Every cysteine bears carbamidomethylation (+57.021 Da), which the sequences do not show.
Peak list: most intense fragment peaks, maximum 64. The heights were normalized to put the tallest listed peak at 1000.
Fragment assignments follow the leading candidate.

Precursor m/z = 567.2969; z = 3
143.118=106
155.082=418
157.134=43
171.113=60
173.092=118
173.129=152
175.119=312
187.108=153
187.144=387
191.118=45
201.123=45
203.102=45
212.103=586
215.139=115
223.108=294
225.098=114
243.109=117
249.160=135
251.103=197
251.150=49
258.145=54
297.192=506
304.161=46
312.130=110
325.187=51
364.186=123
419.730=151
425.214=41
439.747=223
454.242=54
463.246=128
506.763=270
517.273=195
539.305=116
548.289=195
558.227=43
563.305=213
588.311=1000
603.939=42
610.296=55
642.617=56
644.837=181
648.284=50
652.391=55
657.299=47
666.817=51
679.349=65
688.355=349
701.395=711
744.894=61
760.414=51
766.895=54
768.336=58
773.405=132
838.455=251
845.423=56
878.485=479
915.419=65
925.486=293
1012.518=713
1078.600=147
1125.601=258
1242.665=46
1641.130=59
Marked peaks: 175.119 y1 +R, 304.161 y2 +E, 517.273 y4 +NV, 588.311 y5 +A, 701.395 y6 +I, 838.455 y7 +H, 419.730 y7²⁺, 925.486 y8 +S, 463.246 y8²⁺, 1012.518 y9 +S, 506.763 y9²⁺, 1125.601 y10 +L, 563.305 y10²⁺, 644.837 y11²⁺ +Y, 744.894 y13²⁺ +LS, 773.405 y14²⁺ +G, 548.289 y15³⁺ +P, 155.082 b2 +GP, 212.103 b3 +G, 325.187 b4 +L, 454.242 y8-H2O²⁺, 679.349 y12-H2O²⁺, 297.192 a4, 143.118 internal-GL-CO, 171.113 internal-GL, 173.129 internal-LS-CO, 201.123 internal-LS, 223.108 internal-SY-CO, 225.098 internal-SH, 251.103 internal-SY, 251.150 internal-HI, 258.145 internal-GLS, 312.130 internal-SSH, 364.186 internal-LSY, 425.214 internal-LSSH
Peptide call: GPGLSYLSSHIANVER
Chance of being right: 99%
Modifications: none
Precursor error: -0.0 ppm
Cleavages seen: 14 of 15
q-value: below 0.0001
Species: Bos taurus
Observed mass: 1698.869 Da
Residues the ladder does not order: N13-V14

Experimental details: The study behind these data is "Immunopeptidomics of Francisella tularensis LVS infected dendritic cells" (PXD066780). The peptides were analyzed without enzymatic digestion. Measured on Q Exactive.